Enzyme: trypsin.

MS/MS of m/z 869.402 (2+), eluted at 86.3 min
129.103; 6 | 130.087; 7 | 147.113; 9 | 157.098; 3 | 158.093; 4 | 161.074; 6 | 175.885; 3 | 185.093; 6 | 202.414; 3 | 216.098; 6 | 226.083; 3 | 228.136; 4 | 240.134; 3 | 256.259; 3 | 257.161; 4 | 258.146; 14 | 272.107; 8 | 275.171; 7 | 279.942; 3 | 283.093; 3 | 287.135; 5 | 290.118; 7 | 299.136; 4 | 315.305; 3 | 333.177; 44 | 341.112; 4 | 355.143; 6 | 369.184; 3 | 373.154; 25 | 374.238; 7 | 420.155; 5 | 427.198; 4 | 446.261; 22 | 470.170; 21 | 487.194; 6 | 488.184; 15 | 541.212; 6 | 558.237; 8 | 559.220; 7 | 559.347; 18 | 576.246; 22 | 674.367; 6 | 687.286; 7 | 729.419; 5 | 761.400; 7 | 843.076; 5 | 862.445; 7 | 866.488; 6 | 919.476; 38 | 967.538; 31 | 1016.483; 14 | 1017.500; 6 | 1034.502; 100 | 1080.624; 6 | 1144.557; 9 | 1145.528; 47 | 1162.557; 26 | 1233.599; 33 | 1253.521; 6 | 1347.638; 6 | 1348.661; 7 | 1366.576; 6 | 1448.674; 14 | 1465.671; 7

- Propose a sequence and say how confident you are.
  GMTTNAQN[+0.9840]GTSDLLGEK
ID confidence: 99%

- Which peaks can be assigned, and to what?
  1034.502 (y10), 1145.528 (y11-NH3), 333.177 (y3), 919.476 (y9), 1233.599 (y12), 1162.557 (y11), 373.154 (b4-H2O), 446.261 (y4), 576.246 (b6), 559.347 (y5), 488.184 (b5-NH3), 258.146 (y2-H2O), 1016.483 (y10-H2O), 1448.674 (y14), 1144.557 (y11-H2O), 147.113 (y1), 558.237 (b6-H2O), 272.107 (b3-H2O), 761.400 (y7), 290.118 (b3), 559.220 (b6-NH3), 687.286 (b7-NH3), 862.445 (y8), 130.087 (y1-NH3), 674.367 (y6), 216.098 (internal TN), 1347.638 (y13), 129.103 (y1-H2O), 161.074 (a2), 487.194 (b5-H2O), 287.135 (internal TNA)

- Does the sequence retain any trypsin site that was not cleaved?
  There are none.